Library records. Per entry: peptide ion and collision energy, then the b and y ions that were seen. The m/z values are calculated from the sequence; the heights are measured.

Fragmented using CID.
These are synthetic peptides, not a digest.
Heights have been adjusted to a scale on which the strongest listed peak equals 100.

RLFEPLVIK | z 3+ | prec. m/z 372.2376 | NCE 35
peak 147.113 / 4 y1
peak 180.136 / 2 y3++
peak 209.134 / 4 b3++
peak 260.197 / 13 y2
peak 270.192 / 20 b2
peak 273.655 / 51 b4++
peak 285.205 / 100 y5++
peak 322.182 / 15 b5++
peak 349.726 / 2 y6++
peak 359.265 / 47 y3
peak 378.724 / 19 b6++
peak 417.261 / 38 b3
peak 423.260 / 3 y7++
peak 428.258 / 15 b7++
peak 472.349 / 11 y4
peak 484.800 / 8 b8++
peak 546.303 / 56 b4
peak 569.402 / 72 y5
peak 643.356 / 8 b5
peak 698.445 / 1 y6
peak 756.440 / 2 b6
peak 855.509 / 1 b7

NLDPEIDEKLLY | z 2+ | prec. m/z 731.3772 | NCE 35
peak 228.134 / 15 b2
peak 295.165 / 9 y2
peak 343.161 / 15 b3
peak 390.711 / 1 y6++
peak 408.249 / 1 y3
peak 440.214 / 1 b4
peak 527.756 / 5 b9++
peak 536.344 / 3 y4
peak 560.300 / 12 y9++
peak 569.257 / 4 b5
peak 584.298 / 42 b10++
peak 617.814 / 6 y10++
peak 640.840 / 100 b11++
peak 665.387 / 6 y5
peak 674.356 / 2 y11++
peak 682.341 / 21 b6
peak 780.414 / 11 y6
peak 797.368 / 4 b7
peak 893.498 / 4 y7
peak 926.410 / 5 b8
peak 1022.540 / 1 y8
peak 1054.505 / 10 b9
peak 1119.593 / 61 y9
peak 1167.589 / 29 b10
peak 1234.620 / 18 y10
peak 1280.673 / 12 b11

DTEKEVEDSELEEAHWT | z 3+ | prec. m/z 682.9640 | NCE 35
peak 217.082 / 7 b2
peak 222.106 / 1 y3++
peak 257.624 / 1 y4++
peak 302.135 / 2 b5++
peak 306.145 / 11 y2
peak 322.145 / 1 y5++
peak 346.124 / 2 b3
peak 386.667 / 4 y6++
peak 416.190 / 1 b7++
peak 443.204 / 66 y3
peak 443.209 / 66 y7++
peak 473.704 / 8 b8++
peak 474.219 / 8 b4
peak 514.241 / 44 y4
peak 517.220 / 10 b9++
peak 551.246 / 5 y9++
peak 581.741 / 43 b10++
peak 603.262 / 11 b5
peak 608.759 / 11 y10++
peak 638.283 / 86 b11++
peak 643.283 / 81 y5
peak 702.330 / 40 b6
peak 702.804 / 40 b12++
peak 722.815 / 2 y12++
peak 767.326 / 59 b13++
peak 772.326 / 96 y6
peak 787.336 / 2 y13++
peak 802.844 / 71 b14++
peak 831.373 / 17 b7
peak 871.374 / 61 b15++
peak 885.410 / 41 y7
peak 946.400 / 14 b8
peak 964.413 / 100 b16++
peak 966.429 / 2 y16++
peak 1014.453 / 5 y8
peak 1033.432 / 9 b9
peak 1101.485 / 2 y9
peak 1162.475 / 50 b10
peak 1216.512 / 1 y10
peak 1275.559 / 8 b11
peak 1345.554 / 1 y11
peak 1404.601 / 1 b12

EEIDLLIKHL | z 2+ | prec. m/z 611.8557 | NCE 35
peak 259.092 / 24 b2
peak 269.161 / 86 y2
peak 312.216 / 1 y5++
peak 368.758 / 22 y6++
peak 372.177 / 8 b3
peak 397.256 / 60 y3
peak 426.271 / 12 y7++
peak 482.813 / 87 y8++
peak 487.203 / 24 b4
peak 510.340 / 72 y4
peak 546.308 / 100 b9++
peak 547.334 / 22 y9++
peak 600.288 / 18 b5
peak 623.424 / 46 y5
peak 713.372 / 42 b6
peak 736.508 / 62 y6
peak 826.456 / 36 b7
peak 851.535 / 54 y7
peak 954.551 / 5 b8
peak 964.619 / 36 y8
peak 1091.609 / 4 b9
peak 1093.662 / 1 y9

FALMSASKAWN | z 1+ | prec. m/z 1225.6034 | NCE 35
peak 463.237 / 1 b4
peak 518.272 / 2 y4
peak 550.269 / 1 b5
peak 605.304 / 4 y5
peak 621.307 / 4 b6
peak 676.341 / 3 y6
peak 708.339 / 5 b7
peak 763.373 / 4 y7
peak 836.433 / 14 b8
peak 894.414 / 5 y8
peak 907.471 / 67 b9
peak 1007.498 / 4 y9
peak 1093.550 / 100 b10

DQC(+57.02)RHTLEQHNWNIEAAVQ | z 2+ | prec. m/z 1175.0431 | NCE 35
peak 388.219 / 1 y4
peak 404.123 / 1 b3
peak 517.262 / 3 y5
peak 560.225 / 6 b4
peak 591.289 / 1 y10++
peak 630.346 / 5 y6
peak 653.291 / 4 b10++
peak 655.318 / 1 y11++
peak 697.283 / 8 b5
peak 710.313 / 8 b11++
peak 744.389 / 3 y7
peak 776.381 / 2 y13++
peak 798.331 / 7 b6
peak 803.352 / 13 b12++
peak 860.374 / 17 b13++
peak 895.434 / 6 y15++
peak 911.415 / 19 b7
peak 916.916 / 14 b14++
peak 930.468 / 8 y8
peak 973.485 / 43 y16++
peak 1040.458 / 44 b8
peak 1044.511 / 100 y9
peak 1102.009 / 26 b18++
peak 1168.516 / 5 b9
peak 1181.570 / 2 y10

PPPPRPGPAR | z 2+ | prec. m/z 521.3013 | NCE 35
peak 175.119 / 9 y1
peak 195.113 / 5 b2
peak 246.156 / 1 y2
peak 273.163 / 1 b5++
peak 292.166 / 1 b3
peak 321.690 / 1 b6++
peak 327.196 / 2 y6++
peak 343.209 / 1 y3
peak 350.200 / 1 b7++
peak 375.722 / 3 y7++
peak 389.218 / 1 b4
peak 398.727 / 1 b8++
peak 400.230 / 2 y4
peak 424.248 / 90 y8++
peak 434.245 / 2 b9++
peak 472.775 / 100 y9++
peak 497.283 / 23 y5
peak 545.319 / 6 b5
peak 642.372 / 1 b6
peak 653.384 / 2 y6
peak 699.394 / 2 b7
peak 750.437 / 5 y7
peak 796.446 / 1 b8
peak 847.490 / 19 y8
peak 867.484 / 15 b9
peak 944.542 / 3 y9

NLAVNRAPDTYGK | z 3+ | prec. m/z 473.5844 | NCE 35
peak 147.113 / 1 y1
peak 184.102 / 1 y3++
peak 204.134 / 1 y2
peak 228.134 / 13 b2
peak 292.140 / 1 y5++
peak 299.171 / 7 b3
peak 334.696 / 1 b6++
peak 340.666 / 1 y6++
peak 367.198 / 1 y3
peak 370.214 / 2 b7++
peak 376.185 / 1 y7++
peak 398.240 / 2 b4
peak 418.741 / 1 b8++
peak 454.235 / 2 y8++
peak 468.245 / 2 y4
peak 511.257 / 8 y9++
peak 512.283 / 1 b5
peak 560.791 / 25 y10++
peak 583.272 / 1 y5
peak 596.309 / 100 y11++
peak 608.309 / 20 b11++
peak 652.852 / 1 y12++
peak 668.384 / 2 b6
peak 680.325 / 4 y6
peak 739.421 / 1 b7
peak 751.362 / 1 y7
peak 1052.548 / 1 b10

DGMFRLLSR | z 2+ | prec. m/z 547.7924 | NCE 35
peak 173.056 / 1 b2
peak 175.119 / 1 y1
peak 262.151 / 1 y2
peak 304.096 / 1 b3
peak 304.136 / 1 b5++
peak 322.714 / 1 y5++
peak 360.679 / 1 b6++
peak 375.235 / 1 y3
peak 396.248 / 1 y6++
peak 417.221 / 1 b7++
peak 451.165 / 1 b4
peak 460.737 / 1 b8++
peak 461.768 / 1 y7++
peak 488.319 / 2 y4
peak 490.279 / 100 y8++
peak 607.266 / 1 b5
peak 644.420 / 1 y5
peak 720.350 / 1 b6
peak 791.489 / 1 y6
peak 833.434 / 2 b7
peak 920.466 / 2 b8
peak 922.529 / 1 y7

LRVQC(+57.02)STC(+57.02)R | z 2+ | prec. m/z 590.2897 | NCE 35
peak 175.119 / 10 y1
peak 249.163 / 5 b4++
peak 262.118 / 13 y4++
peak 270.192 / 31 b2
peak 335.150 / 10 y2
peak 342.134 / 1 y5++
peak 369.261 / 12 b3
peak 372.695 / 5 b6++
peak 406.163 / 10 y6++
peak 423.219 / 2 b7++
peak 436.197 / 15 y3
peak 497.319 / 35 b4
peak 503.234 / 16 b8++
peak 523.229 / 62 y4
peak 533.748 / 29 y8++
peak 657.350 / 20 b5
peak 683.260 / 62 y5
peak 744.382 / 32 b6
peak 811.319 / 52 y6
peak 845.430 / 39 b7
peak 910.387 / 100 y7
peak 1005.460 / 60 b8

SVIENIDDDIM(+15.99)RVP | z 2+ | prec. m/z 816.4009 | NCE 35
peak 300.192 / 1 b3
peak 371.240 / 1 y3
peak 429.234 / 1 b4
peak 431.210 / 1 y7++
peak 518.276 / 2 y4
peak 543.277 / 1 b5
peak 545.266 / 1 y9++
peak 602.287 / 1 y10++
peak 631.360 / 1 y5
peak 656.361 / 4 b6
peak 666.809 / 1 y11++
peak 709.335 / 63 b12++
peak 723.351 / 1 y12++
peak 746.387 / 3 y6
peak 758.869 / 100 b13++
peak 771.388 / 2 b7
peak 861.413 / 3 y7
peak 886.415 / 1 b8
peak 976.440 / 3 y8
peak 1001.442 / 1 b9
peak 1089.525 / 1 y9
peak 1114.526 / 2 b10
peak 1203.567 / 1 y10
peak 1261.562 / 3 b11
peak 1332.610 / 1 y11
peak 1417.663 / 1 b12
peak 1445.694 / 1 y12
peak 1516.731 / 3 b13